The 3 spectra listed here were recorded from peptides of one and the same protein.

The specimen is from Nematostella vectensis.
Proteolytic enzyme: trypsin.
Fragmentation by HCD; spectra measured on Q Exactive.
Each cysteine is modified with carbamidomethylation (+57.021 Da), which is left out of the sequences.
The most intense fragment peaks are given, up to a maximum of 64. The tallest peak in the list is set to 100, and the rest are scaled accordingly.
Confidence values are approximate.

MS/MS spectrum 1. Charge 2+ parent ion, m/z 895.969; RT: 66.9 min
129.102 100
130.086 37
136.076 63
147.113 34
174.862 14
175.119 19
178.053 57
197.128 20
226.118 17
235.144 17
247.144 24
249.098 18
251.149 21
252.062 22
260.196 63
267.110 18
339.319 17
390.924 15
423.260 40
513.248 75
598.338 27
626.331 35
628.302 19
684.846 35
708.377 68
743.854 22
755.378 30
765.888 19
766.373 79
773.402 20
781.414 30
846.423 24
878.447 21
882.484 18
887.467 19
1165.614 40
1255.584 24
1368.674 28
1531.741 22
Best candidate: VFEHIEKNEELYIK
Conf.: 0.99
Fragment matches: 129.102 y1-H2O | 130.086 y1-NH3 | 136.076 imm. Y | 147.113 y1 | 247.144 b2 | 249.098 int. EH-H2O | 251.149 int. HI | 260.196 y2 | 267.110 int. EH | 423.260 y3 | 513.248 b4 | 598.338 a5 | 626.331 b5 | 628.302 b10 2+ | 684.846 b11 2+ | 708.377 y11 2+ | 755.378 b6 | 766.373 b12 2+ | 846.423 y13 2+ | 887.467 parent-NH3 2+ | 1165.614 y9 | 1255.584 b10 | 1368.674 b11 | 1531.741 b12

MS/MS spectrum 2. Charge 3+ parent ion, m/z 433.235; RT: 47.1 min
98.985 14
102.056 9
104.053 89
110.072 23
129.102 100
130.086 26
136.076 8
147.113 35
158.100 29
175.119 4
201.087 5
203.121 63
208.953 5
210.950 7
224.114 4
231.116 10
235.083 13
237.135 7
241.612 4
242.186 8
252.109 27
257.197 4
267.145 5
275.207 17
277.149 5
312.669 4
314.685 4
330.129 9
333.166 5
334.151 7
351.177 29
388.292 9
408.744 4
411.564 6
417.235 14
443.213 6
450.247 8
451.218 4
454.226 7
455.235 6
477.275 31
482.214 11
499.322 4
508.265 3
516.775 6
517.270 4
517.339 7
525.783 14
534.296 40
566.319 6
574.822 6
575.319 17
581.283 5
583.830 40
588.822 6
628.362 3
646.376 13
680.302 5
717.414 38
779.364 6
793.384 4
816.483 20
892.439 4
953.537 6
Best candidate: MVNHVAEELKK
Conf.: 0.99
Fragment matches: 102.056 imm. E | 104.053 imm. M | 110.072 imm. H | 129.102 y1-H2O | 130.086 y1-NH3 | 147.113 y1 | 201.087 int. AE | 203.121 a2 | 224.114 int. NH-CO | 231.116 b2 | 237.135 int. HV | 241.612 b4 2+ | 242.186 int. LK | 252.109 int. NH | 257.197 y2-H2O | 275.207 y2 | 314.685 y5-H2O 2+ | 330.129 int. AEE | 351.177 int. VNH | 388.292 y3 | 408.744 y7 2+ | 443.213 int. AEEL | 450.247 int. VNHV | 454.226 a4 | 477.275 y8 2+ | 482.214 b4 | 499.322 y4-H2O | 517.339 y4 | 525.783 y9-NH3 2+ | 534.296 y9 2+ | 574.822 y10-H2O 2+ | 575.319 y10-NH3 2+ | 581.283 b5 | 583.830 y10 2+ | 628.362 y5-H2O | 646.376 y5 | 717.414 y6 | 816.483 y7 | 953.537 y8

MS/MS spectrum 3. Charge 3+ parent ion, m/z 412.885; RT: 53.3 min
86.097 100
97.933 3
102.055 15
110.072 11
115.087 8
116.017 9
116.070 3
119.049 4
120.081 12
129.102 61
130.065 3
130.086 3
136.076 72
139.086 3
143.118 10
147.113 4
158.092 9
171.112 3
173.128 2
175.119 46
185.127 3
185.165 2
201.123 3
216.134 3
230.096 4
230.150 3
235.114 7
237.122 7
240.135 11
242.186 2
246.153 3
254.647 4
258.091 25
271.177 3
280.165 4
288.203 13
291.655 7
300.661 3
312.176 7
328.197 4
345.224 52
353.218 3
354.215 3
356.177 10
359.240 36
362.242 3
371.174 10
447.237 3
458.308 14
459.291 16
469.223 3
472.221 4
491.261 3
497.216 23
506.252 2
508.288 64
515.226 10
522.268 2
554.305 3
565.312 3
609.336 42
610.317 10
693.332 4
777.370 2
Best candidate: EKPCITYGLR
Conf.: 0.99
Fragment matches: 86.097 imm. L/I | 102.055 a1 | 136.076 imm. Y | 143.118 int. GL-CO | 158.092 y1-NH3 | 171.112 int. GL | 175.119 y1 | 230.096 int. PC-CO | 230.150 a2 | 240.135 b2-H2O | 254.647 y4 2+ | 258.091 int. PC | 271.177 y2-NH3 | 288.203 y2 | 328.197 y3-NH3 | 345.224 y3 | 356.177 b6-H2O 2+ | 371.174 int. PCI | 472.221 int. PCIT | 491.261 y4-NH3 | 497.216 b4-H2O | 508.288 y4 | 515.226 b4 | 554.305 y9 2+ | 609.336 y5

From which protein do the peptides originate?
Peptidase M20 dimerisation domain-containing protein (NEMVEDRAFT_v1g183701, A7RZC0).

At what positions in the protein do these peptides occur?
VFEHIEKNEELYIK (9-22), MVNHVAEELKK (46-56), EKPCITYGLR (204-213).

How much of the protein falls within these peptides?
They cover 7% of the protein, 35 of its 476 residues.